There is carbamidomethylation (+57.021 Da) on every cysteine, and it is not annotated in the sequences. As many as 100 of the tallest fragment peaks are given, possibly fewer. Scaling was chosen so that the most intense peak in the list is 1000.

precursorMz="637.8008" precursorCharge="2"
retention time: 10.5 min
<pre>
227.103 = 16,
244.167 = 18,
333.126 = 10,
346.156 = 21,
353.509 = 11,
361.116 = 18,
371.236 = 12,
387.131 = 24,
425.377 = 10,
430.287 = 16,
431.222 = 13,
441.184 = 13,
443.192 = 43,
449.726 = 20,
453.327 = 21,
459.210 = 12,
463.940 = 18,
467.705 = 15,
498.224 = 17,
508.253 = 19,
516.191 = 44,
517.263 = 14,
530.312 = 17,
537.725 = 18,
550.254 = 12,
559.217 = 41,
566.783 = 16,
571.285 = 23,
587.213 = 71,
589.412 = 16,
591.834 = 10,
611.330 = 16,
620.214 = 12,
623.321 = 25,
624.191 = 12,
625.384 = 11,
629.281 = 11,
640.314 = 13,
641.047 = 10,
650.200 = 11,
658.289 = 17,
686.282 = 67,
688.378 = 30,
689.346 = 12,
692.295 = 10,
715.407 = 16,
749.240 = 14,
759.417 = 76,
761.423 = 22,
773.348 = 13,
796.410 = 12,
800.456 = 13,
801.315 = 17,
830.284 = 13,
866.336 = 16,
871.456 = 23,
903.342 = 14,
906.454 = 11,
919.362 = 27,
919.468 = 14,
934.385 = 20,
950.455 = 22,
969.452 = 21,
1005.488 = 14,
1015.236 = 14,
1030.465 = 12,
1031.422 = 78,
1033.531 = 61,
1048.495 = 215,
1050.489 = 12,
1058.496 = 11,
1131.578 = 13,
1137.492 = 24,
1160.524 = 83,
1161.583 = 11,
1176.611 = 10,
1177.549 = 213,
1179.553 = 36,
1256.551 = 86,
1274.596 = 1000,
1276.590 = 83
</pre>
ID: PECEAVCGKPK (confidence 0.99)
Mods: only the fixed ones
Elemental formula: C52H87N15O18S2
Calculated monoisotopic mass: 1273.5795 Da
Explained intensity: 63%
Backbone bonds with an ion: 8 of 10
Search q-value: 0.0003
Observed mass: 1273.587 Da
Cleavage: one end was not made by the enzyme
Order taken from the database: C7-G8, P10-K11
Ions assigned: 1274.596 -> precursor+, 1048.495 -> y9+, 1177.549 -> y10+, 1160.524 -> y10-NH3+, 1031.422 -> b9+, 759.417 -> y7+, 587.213 -> b5+, 686.282 -> b6+, 559.217 -> a5+, 688.378 -> y6+, 387.131 -> b3+, 346.156 -> internal CGK, 244.167 -> y2+, 361.116 -> internal CEA, 658.289 -> a6+, 227.103 -> b2+, 903.342 -> b8+, 1030.465 -> y9-H2O+, 629.281 -> precursor-NH3++

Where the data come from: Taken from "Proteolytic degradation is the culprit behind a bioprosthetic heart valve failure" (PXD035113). The sample was sourced from Homo sapiens. Proteins were digested with trypsin. Instrument of acquisition: maXis.